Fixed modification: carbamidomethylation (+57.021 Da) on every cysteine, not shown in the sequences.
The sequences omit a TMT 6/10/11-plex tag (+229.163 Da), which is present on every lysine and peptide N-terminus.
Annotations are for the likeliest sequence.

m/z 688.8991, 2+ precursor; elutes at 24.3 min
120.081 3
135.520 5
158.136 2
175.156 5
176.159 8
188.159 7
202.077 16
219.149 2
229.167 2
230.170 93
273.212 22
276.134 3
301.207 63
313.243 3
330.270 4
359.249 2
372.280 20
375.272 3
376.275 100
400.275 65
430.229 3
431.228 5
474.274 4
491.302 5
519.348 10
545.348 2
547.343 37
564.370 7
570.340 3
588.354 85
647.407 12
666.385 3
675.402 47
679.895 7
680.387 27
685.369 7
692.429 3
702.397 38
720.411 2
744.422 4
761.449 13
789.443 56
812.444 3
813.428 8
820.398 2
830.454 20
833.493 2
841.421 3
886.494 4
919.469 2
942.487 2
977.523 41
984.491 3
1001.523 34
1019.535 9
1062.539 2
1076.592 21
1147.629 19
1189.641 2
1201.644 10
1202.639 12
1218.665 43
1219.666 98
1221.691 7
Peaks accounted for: 376.28: y1 | 491.30: y2 | 588.35: y3 | 702.40: y4 | 830.45: y5 | 977.52: y6 | 1076.59: y7 | 301.21: b1 | 400.28: b2 | 547.34: b3 | 675.40: b4 | 789.44: b5 | 886.49: b6 | 1001.52: b7 | 359.25: y1-NH3 | 474.27: y2-NH3 | 570.34: y3-H2O | 685.37: y4-NH3 | 812.44: y5-H2O | 813.43: y5-NH3 | 984.49: b7-NH3 | 273.21: a1 | 372.28: a2 | 519.35: a3 | 647.41: a4 | 761.45: a5 | 679.90: prec-H2O²⁺ | 680.39: prec-NH3²⁺ | 276.13: internal FQ | 120.08: immonium F | 230.17: cleaved tag
Potential peptides:
  AVFQNPDK - 99%
Modified residues: only the fixed ones
Elemental formula: C57[13C]8H103N13[15N]2O17
Monoisotopic mass: 1375.7865 Da
Intensity explained: 74%
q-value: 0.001
Precursor neutral mass: 1375.784 Da
Order taken from the database: none

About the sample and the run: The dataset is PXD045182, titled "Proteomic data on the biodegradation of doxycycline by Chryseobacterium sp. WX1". Biological source: Chryseobacterium sp. P567. Recorded for this sample: strain: WX1; material: cells; time: 24 h; medium: doxycycline degradation medium. Proteins were cut into peptides with trypsin. These are HCD spectra acquired on Orbitrap Exploris 480.